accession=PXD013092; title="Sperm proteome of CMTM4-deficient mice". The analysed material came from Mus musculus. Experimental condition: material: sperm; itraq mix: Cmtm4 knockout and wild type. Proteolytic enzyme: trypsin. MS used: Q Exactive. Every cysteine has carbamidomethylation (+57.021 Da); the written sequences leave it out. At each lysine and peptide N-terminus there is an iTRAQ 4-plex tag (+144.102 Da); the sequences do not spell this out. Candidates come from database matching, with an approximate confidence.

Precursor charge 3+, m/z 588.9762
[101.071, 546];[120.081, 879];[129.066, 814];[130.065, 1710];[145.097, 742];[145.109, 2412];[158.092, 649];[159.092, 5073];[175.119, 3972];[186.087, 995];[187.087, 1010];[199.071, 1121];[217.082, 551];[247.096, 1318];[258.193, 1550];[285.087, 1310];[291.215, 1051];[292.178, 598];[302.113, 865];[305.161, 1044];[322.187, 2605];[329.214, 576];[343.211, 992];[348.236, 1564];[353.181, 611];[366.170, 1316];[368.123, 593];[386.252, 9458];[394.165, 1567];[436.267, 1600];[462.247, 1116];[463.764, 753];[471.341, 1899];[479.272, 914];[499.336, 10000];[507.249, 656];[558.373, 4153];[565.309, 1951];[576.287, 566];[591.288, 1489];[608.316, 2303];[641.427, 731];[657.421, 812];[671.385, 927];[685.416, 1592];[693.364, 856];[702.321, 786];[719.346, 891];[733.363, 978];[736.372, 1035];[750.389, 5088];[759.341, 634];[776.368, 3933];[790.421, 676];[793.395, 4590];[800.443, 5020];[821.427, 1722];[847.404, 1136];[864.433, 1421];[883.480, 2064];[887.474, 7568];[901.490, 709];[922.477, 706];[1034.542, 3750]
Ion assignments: 101.07 imm Q, 120.08 imm F, 129.07 internal-AG, 145.11 tag ion, 158.09 y1-NH3, 159.09 imm W, 175.12 y1, 199.07 internal-DT-H2O, 217.08 internal-DT, 258.19 b1, 302.11 internal-WD, 305.16 y2-NH3, 322.19 y2, 386.25 b2, 471.34 a3, 499.34 b3, 657.42 a4, 685.42 b4, 719.35 y5-NH3, 736.37 y5, 776.37 y6-NH3, 793.40 y6, 800.44 b5, 847.40 y7-NH3, 864.43 y7, 883.48 b6-H2O, 901.49 b6
Peptide candidates:
#1 LQIWDTAGEERFR | 0.99
Modified residues: only the fixed ones | Molecular formula: C76[13C]3H121N22[15N]O23 | Monoisotopic mass: 1763.9077 Da | Mass error: -0.5 ppm | Share of listed intensity explained: 54% | Source protein: small monomeric GTPase (Rab1a, Q3UB66) | Position in protein: 62-74 | Residues the ladder does not order: E9-R11